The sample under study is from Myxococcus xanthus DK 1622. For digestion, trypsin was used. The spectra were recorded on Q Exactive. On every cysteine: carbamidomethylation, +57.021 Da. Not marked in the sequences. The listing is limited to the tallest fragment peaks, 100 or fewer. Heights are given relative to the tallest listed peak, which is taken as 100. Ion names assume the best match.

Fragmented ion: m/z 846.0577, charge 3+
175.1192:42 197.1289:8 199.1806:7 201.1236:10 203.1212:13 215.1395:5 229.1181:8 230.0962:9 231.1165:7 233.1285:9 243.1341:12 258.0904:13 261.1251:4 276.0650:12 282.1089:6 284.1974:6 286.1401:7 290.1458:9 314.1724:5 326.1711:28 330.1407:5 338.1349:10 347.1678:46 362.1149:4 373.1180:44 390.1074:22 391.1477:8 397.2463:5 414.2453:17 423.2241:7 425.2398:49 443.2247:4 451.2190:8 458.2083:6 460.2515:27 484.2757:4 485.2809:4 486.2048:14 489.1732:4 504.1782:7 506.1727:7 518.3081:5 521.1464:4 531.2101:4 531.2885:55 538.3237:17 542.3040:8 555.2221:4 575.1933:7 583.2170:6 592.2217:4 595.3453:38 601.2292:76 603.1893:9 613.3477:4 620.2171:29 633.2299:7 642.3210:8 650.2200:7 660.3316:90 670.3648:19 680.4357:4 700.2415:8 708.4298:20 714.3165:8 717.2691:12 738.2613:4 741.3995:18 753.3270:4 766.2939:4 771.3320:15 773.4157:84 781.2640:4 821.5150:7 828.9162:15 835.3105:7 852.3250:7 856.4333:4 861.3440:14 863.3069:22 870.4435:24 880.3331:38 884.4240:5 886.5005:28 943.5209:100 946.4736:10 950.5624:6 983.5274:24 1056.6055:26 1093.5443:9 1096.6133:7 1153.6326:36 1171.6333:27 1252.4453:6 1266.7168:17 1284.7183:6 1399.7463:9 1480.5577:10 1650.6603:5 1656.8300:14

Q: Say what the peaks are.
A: {"175.1192": "y1 +R", "290.1458": "y2 +D", "347.1678": "y3 +G", "460.2515": "y4 +I", "531.2885": "y5 +A", "660.3316": "y6 +E", "773.4157": "y7 +I", "886.5005": "y8 +L", "943.5209": "y9 +G", "1056.6055": "y10 +L", "1171.6333": "y11 +D", "1284.7183": "y12 +L", "1399.7463": "y13 +D", "1656.8300": "y15 +PC", "828.9162": "y15^2+", "231.1165": "b2 +MV", "391.1477": "b3 +C", "506.1727": "b4 +D", "620.2171": "b5 +N", "717.2691": "b6 +P", "880.3331": "b7 +Y", "1252.4453": "b10 +PCD", "1480.5577": "b12 +LD", "1650.6603": "b14 +LG", "330.1407": "y3-17", "443.2247": "y4-17", "642.3210": "y6-18", "1153.6326": "y11-18", "1266.7168": "y12-18", "603.1893": "b5-17", "700.2415": "b6-17", "863.3069": "b7-17", "203.1212": "a2", "592.2217": "a5", "201.1236": "internal DL-28", "215.1395": "internal IE-28", "229.1181": "internal DL", "230.0962": "internal PC-28", "233.1285": "internal PY-28", "243.1341": "internal IE", "258.0904": "internal PC", "261.1251": "internal PY", "276.0650": "internal CD", "284.1974": "internal LGL", "286.1401": "internal DLG", "314.1724": "internal IEA", "373.1180": "internal PCD", "390.1074": "internal CDN", "486.2048": "internal PCDL", "489.1732": "internal VCDN", "504.1782": "internal CDLD", "601.2292": "internal PCDLD", "633.2299": "internal PYPCD", "714.3165": "internal PCDLDL"}

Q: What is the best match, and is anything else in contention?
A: MVCDNPYPCDLDLGLIEAIGDR
Reliability: high

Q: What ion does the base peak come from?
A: m/z 943.5209 is y9: the last 9 residues (GLIEAIGDR), charge 1+.

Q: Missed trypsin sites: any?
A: Count: 0.

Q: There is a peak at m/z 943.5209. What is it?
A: m/z 943.5209 is labelled y9, which refers to the last 9 residues (GLIEAIGDR), charge 1+.

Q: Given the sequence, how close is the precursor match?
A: Theoretical m/z 846.0554; mass error +2.7 ppm.